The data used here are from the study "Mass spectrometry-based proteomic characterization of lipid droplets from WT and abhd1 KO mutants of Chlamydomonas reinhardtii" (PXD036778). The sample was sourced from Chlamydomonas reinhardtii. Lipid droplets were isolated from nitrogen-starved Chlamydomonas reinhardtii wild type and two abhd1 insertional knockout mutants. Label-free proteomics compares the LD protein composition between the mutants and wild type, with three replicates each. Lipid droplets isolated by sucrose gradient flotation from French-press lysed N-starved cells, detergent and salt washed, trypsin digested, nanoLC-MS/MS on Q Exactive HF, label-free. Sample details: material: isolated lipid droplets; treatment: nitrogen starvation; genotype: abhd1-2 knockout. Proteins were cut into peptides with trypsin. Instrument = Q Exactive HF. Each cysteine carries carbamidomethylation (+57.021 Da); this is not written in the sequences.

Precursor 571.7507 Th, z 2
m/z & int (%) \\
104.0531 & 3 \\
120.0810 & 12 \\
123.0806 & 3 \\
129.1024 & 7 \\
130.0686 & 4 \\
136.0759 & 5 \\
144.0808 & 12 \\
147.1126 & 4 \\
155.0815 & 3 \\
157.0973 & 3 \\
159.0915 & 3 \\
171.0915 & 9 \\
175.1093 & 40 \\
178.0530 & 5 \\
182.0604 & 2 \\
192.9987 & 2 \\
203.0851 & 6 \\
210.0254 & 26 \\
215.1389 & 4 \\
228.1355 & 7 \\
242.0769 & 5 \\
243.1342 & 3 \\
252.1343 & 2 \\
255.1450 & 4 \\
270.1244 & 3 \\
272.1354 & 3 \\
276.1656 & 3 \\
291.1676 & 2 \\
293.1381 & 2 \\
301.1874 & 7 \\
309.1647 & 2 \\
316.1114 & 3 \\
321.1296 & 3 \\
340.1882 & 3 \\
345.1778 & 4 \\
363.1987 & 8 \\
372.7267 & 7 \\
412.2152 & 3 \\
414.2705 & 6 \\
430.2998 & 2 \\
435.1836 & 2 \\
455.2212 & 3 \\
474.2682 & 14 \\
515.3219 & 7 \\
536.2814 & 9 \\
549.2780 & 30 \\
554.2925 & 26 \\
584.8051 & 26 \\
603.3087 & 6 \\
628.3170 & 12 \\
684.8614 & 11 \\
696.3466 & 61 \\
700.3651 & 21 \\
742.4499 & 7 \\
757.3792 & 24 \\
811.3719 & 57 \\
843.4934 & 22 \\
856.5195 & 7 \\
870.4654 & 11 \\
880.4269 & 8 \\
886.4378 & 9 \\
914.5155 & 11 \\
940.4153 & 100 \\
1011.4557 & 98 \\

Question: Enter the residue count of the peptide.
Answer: Number of residues: 9.

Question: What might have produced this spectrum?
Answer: MAEDFWSTR
Probability correct: 0.99

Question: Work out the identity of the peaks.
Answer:
- y2 +TR, 276.1656
- y3 +S, 363.1987
- y4 +W, 549.2780
- y5 +F, 696.3466
- y6 +D, 811.3719
- y7 +E, 940.4153
- y8 +A, 1011.4557
- b2 +MA, 203.0851
- int. AED, 316.1114
- imm(M), 104.0531
- imm(F), 120.0810
- imm(W), 159.0915

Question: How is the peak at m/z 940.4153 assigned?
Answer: m/z 940.4153 is identified as y7, representing the last 7 residues (EDFWSTR), charge 1+.

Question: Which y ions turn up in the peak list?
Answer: y2, y3, y4, y5, y6, y7 and y8.